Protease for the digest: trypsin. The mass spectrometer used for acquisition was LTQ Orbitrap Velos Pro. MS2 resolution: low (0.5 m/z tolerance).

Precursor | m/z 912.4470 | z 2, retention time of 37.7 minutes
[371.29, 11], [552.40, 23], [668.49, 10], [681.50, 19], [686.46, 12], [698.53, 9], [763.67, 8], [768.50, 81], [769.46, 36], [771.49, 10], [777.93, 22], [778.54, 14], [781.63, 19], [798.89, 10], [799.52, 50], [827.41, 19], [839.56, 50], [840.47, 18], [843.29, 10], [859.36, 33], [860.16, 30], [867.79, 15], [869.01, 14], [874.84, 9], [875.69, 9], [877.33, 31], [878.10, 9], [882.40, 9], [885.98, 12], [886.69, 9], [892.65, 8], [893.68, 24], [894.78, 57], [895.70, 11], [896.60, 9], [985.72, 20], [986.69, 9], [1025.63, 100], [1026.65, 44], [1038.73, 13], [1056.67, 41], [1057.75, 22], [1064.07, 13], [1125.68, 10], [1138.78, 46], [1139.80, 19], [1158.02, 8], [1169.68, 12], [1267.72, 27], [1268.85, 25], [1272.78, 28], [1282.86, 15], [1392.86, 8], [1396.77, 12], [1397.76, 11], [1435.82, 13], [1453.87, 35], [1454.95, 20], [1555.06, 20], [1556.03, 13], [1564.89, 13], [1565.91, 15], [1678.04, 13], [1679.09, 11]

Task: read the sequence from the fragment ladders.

The precursor's neutral mass is 1822.879 Da, given m/z 912.4470 and charge 2+.

With water plus a proton (19.018) as the starting point, the y ladder from the C-terminus reads:
y? 552.40: +533.38 = a gap, left open
y? 681.50: +129.10 = E
y? 768.50: +87.00 = S
y? 839.56: +71.06 = A
y? 1025.63: +186.07 = a gap that fits W, or A + D, or E + G, or S + V (order open)
y? 1138.78: +113.15 = L/I
y? 1267.72: +128.94 = E
y? 1396.77: +129.05 = E
y? 1453.87: +57.10 = G
MH+ minus the last y ion: 370.02 = a gap, left open

Stepping through the b ions from the N-terminus, beginning from a proton (1.007):
b? 371.29: +370.28 = a gap, left open
b? 686.46: +315.17 = a gap that fits E + W (order open)
b? 799.52: +113.06 = L/I
b? 985.72: +186.20 = a gap that fits W, or A + D, or E + G, or S + V (order open)
b? 1056.67: +70.95 = A
b? 1272.78: +216.11 = a gap that fits D + T, or E + S (order open)
b? 1435.82: +163.04 = Y
b? 1564.89: +129.07 = E
b? 1678.04: +113.15 = L/I
What remains between the final b ion and the whole peptide (MH+, less water)? 127.84 = K/Q

Result: <370.28>GEEL<186.20>ASEYEL(K/Q), incomplete where a mass is shown. Any L could be I.

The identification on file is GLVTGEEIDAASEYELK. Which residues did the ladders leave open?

GLVT weighs 370.222, for the gap of 370.28.
DA weighs 186.064, for the gap of 186.20.
Total: 1822.884 Da calculated, 1822.879 Da from the precursor.

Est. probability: 0.99
Peak assignments:
371.29,b4
552.40,y4
668.49,b7-H2O
681.50,y5
686.46,b7
768.50,y6
769.46,y6 iso1
777.93,y14++
781.63,b8-H2O
799.52,b8
839.56,y7
840.47,y7 iso1
985.72,b10
986.69,b10 iso1
1025.63,y9
1026.65,y9 iso1
1038.73,b11-H2O
1056.67,b11
1057.75,b11 iso1
1125.68,b12-H2O
1138.78,y10
1139.80,y10 iso1
1267.72,y11
1268.85,y11 iso1
1272.78,b13
1396.77,y12
1397.76,y12 iso1
1435.82,b14
1453.87,y13
1454.95,y13 iso1
1564.89,b15
1565.91,b15 iso1
1678.04,b16
1679.09,b16 iso1